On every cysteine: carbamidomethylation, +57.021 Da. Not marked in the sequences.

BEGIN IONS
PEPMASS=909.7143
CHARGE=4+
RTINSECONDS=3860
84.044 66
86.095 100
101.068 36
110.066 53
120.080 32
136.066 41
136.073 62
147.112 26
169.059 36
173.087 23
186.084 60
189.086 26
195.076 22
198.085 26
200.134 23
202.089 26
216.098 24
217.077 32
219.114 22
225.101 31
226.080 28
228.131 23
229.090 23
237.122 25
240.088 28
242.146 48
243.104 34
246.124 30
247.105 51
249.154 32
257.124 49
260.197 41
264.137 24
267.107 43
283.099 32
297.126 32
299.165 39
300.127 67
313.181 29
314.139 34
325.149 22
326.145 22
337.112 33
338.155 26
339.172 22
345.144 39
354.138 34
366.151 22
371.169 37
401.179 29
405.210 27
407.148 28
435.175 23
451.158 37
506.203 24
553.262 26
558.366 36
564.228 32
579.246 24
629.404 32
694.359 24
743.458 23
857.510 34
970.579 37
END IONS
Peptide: SGATGQNGQTYSEQAIQYLQGQQNILNNAANLLK, probability 0.60
Neutral mass: 3634.828 Da
Annotated peaks:
* 86.095 = imm(L/I)
* 84.044 = imm(E-H2O)
* 136.073 = imm(Y)
* 260.197 = y2
* 970.579 = y9
* 558.366 = y5
* 629.404 = y6
* 147.112 = y1
* 198.085 = b3-H2O
* 216.098 = b3
* 743.458 = y7

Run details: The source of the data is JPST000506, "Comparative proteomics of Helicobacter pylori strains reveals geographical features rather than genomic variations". Sample conditions: organism: Helicobacter pylori. Proteins were subjected to digestion with trypsin.